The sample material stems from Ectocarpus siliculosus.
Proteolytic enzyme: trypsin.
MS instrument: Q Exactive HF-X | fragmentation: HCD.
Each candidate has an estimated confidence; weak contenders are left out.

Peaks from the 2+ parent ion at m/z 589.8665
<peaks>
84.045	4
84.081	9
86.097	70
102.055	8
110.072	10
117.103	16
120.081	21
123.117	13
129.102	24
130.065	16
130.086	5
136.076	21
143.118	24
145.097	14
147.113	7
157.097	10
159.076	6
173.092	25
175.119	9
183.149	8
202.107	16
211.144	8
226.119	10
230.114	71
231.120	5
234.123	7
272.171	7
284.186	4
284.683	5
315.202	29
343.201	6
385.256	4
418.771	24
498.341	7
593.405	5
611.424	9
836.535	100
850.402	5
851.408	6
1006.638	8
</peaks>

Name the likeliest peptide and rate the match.
TAGIPQLLLPR (high)

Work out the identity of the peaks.
m/z 84.045: imm. Q-NH3
m/z 86.097: imm. L/I
m/z 145.097: a2
m/z 173.092: b2
m/z 175.119: y1
m/z 183.149: int(IP-CO)
m/z 211.144: int(IP)
m/z 226.119: int(PQ)
m/z 230.114: b3
m/z 231.120: b3 isotope
m/z 272.171: y2
m/z 315.202: a4
m/z 343.201: b4
m/z 385.256: y3
m/z 418.771: y7 2+
m/z 498.341: y4
m/z 611.424: y5
m/z 836.535: y7
m/z 1006.638: y9

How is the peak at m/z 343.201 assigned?
The ion at m/z 343.201 is b4, corresponding to the first 4 residues (TAGI), charge 1+.

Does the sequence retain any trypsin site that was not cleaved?
Zero missed sites.

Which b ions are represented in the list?
b2, b3 and b4.